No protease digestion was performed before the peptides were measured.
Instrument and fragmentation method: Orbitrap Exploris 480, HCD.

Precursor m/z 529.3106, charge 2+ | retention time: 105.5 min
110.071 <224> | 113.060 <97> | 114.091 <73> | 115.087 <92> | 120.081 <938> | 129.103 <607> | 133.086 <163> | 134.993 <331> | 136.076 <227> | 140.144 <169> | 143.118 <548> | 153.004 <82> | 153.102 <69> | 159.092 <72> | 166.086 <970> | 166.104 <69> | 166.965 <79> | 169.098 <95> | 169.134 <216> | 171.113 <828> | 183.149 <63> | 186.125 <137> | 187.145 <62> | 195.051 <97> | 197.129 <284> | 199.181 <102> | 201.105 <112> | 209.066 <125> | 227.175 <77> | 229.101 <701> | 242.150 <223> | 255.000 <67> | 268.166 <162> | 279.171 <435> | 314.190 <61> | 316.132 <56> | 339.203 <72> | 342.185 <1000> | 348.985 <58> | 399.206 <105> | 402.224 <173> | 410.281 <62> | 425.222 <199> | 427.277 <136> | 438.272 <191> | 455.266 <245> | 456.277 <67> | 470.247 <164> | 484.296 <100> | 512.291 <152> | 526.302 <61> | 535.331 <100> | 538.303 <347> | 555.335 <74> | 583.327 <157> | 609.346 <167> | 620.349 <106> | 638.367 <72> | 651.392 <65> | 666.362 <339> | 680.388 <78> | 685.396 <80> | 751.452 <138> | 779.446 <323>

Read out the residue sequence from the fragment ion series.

For the precursor at m/z 529.3106 in charge state 2+, the neutral mass is 1056.607 Da.

y ions in order from the C-terminus, measured from water plus a proton (19.018):
y1 166.086: +147.068 = F
y2 279.171: +113.085 = L/I
y 620.349: +341.178 = a gap, left open
Between the last y ion and the whole peptide (MH+): 437.26 = a gap, left open

Reading from the N-terminal end, the b series starts at a proton (1.007):
b2 171.113: +170.106 = a gap that fits A + V, or G + L/I (order open)
b3 242.150: +71.037 = A
b4 339.203: +97.053 = P
b5 438.272: +99.069 = V
b7 666.362: +228.090 = a gap that fits M + P, or N + N (order open)
b8 779.446: +113.084 = L/I
Step from the final b ion to the whole peptide (MH+ - H2O): 260.16 = a gap that fits F + L/I (order open)

Putting the steps together: [gap 170.106]APV[gap 228.090]LLF. This is not a full sequence. I and L are not distinguished.

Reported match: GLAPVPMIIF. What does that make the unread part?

The gap of 170.106 is GL, calculated 170.106.
The gap of 228.090 is PM, calculated 228.093.
Whole peptide: calculated 1056.604 Da, measured 1056.607.

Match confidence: 0.99
Peaks accounted for: imm F (120.08) | a2 (143.12) | b2-H2O (153.10) | y1 (166.09) | b2 (171.11) | b3 (242.15) | APV internal (268.17) | y2 (279.17) | b4 (339.20) | PMI internal (342.19) | PVPM internal (425.22) | b5 (438.27) | PMII internal (455.27) | PVPMI internal (538.30) | y5 (620.35) | a7 (638.37) | PVPMII internal (651.39) | b7 (666.36) | a8 (751.45) | b8 (779.45)